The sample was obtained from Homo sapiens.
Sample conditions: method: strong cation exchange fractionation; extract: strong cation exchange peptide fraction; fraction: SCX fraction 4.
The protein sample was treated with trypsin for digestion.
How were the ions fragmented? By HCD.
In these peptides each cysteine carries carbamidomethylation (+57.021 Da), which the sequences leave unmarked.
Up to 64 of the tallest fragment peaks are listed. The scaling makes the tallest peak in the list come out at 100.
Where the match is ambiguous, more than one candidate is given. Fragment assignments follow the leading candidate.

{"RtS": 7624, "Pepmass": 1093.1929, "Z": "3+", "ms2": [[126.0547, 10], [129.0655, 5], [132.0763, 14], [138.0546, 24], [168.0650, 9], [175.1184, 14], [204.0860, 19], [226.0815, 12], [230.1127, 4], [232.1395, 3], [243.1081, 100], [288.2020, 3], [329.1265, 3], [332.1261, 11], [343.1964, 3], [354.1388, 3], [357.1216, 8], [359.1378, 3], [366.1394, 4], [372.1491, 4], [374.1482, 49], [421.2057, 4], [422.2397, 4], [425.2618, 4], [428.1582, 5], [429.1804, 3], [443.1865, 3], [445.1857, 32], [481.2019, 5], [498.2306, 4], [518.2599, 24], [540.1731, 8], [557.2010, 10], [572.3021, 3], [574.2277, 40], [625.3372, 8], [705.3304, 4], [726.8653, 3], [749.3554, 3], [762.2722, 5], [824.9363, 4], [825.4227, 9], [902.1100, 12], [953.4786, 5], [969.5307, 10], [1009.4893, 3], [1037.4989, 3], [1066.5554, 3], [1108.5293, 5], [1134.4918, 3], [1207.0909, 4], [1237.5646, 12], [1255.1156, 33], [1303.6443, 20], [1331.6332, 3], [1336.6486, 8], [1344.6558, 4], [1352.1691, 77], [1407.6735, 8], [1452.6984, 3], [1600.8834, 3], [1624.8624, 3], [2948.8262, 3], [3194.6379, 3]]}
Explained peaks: y1 175.1184 | y2 288.2020 | y3 425.2618 | y5 625.3372 | y7 825.4227 | y8 953.4786 | y9 1066.5554 | y23²⁺ 1255.1156 | y24²⁺ 1303.6443 | y25²⁺ 1352.1691 | b2 243.1081 | b3 374.1482 | b4 445.1857 | b5 574.2277 | y26-H2O²⁺ 1407.6735 | b2-NH3 226.0815 | b3-NH3 357.1216 | b4-NH3 428.1582 | b5-NH3 557.2010 | internal-AG 129.0655 | internal-MAE 332.1261 | internal-EPPP 421.2057 | internal-MAEP 429.1804 | internal-PPPPE 518.2599
Peptide call: NQMAEPPPPEPPAGPSEVEQQLQAEAEHLR picked at isotope +1 90%
Modifications: none
Formula: C140H218N40O49S
Explained intensity: 67%
Backbone bonds with an ion: 13 of 29
Order not shown by the fragments: N1-Q2, P8-Q21, A24-E25, A26-E27